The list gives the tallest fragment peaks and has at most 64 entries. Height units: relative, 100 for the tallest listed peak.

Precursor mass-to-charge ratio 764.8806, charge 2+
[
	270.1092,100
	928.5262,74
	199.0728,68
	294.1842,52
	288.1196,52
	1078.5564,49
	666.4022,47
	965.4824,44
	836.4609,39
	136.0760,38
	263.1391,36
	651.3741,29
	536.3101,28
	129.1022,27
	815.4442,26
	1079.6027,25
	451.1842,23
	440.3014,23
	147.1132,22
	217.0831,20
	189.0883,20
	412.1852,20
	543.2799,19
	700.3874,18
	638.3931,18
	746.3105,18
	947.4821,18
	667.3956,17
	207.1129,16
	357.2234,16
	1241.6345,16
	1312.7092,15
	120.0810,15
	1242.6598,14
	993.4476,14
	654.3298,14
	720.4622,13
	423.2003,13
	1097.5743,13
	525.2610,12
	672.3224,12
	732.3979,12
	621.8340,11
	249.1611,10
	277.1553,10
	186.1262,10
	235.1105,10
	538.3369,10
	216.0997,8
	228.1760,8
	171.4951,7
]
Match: DTAYLEGKDLEFK (very strong)
PTMs: none
Molecular formula: C69H105N15O24
Cleavages seen: 8 of 12
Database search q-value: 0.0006
Observed mass: 1527.747 Da
Annotation:
120.0810,immonium F
129.1022,y1-18
136.0760,immonium Y
147.1132,y1
186.1262,internal-GK
189.0883,a2
199.0728,b2-18
207.1129,internal-AY-28
217.0831,b2
235.1105,internal-AY
270.1092,b3-18
277.1553,y2-17
288.1196,b3
294.1842,y2
451.1842,b4
536.3101,y4
836.4609,y7
947.4821,y8-18
965.4824,y8
993.4476,b9
1078.5564,y9
1241.6345,y10

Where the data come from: Metaproteomic profiling of the symbiont-bearing trophosome of a methane-seep tubeworm, integrated with symbiont genome and holobiont transcriptome data, to study host-symbiont interdependence. Trophosome tissue from three individuals served as replicates; there are no experimental treatment groups. Conditions of this sample: organism: Paraescarpia echinospica with endosymbiont; material: trophosome; setting: deep-sea cold seep. The digesting enzyme was trypsin. Analysis was carried out on LTQ Orbitrap.